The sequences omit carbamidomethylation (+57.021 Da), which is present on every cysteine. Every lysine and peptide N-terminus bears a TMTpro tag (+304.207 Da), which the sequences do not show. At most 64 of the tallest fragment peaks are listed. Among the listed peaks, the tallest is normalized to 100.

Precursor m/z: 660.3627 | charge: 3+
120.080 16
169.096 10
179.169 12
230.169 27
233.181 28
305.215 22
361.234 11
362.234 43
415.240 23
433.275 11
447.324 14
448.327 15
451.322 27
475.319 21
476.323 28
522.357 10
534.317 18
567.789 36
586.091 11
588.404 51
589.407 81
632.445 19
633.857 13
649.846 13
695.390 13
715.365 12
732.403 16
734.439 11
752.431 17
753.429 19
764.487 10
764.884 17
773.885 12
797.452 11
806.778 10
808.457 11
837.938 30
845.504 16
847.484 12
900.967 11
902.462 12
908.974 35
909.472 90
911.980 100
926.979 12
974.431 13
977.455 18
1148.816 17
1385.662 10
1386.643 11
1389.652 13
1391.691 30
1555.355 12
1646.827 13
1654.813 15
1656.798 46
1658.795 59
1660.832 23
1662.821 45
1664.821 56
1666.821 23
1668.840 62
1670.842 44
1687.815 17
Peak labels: tag ion 305.215 | b1 362.234 | a2 447.324 | y1 451.322 | b2 475.319 | y2 522.357 | y8++ 567.789 | b3 588.404 | y5 797.452 | b6 845.504
Top candidate: GILAADESVGSMAK + a sodium ion in place of a proton (+21.982 Da) (site open)
ID confidence: probable, 90%
From protein: Fructose-bisphosphate aldolase C (ALDOC, P09972); Position in protein: 29-42; Measured neutral mass: 1978.066 Da

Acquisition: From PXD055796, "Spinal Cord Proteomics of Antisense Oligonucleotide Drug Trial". This sample is of Homo sapiens origin. Recorded for this sample: run type: fraction series; material: spinal cord tissue; extract: high-pH reversed-phase peptide fraction; fraction: 87. Protein cleavage by trypsin. Measured on Orbitrap Astral (HCD).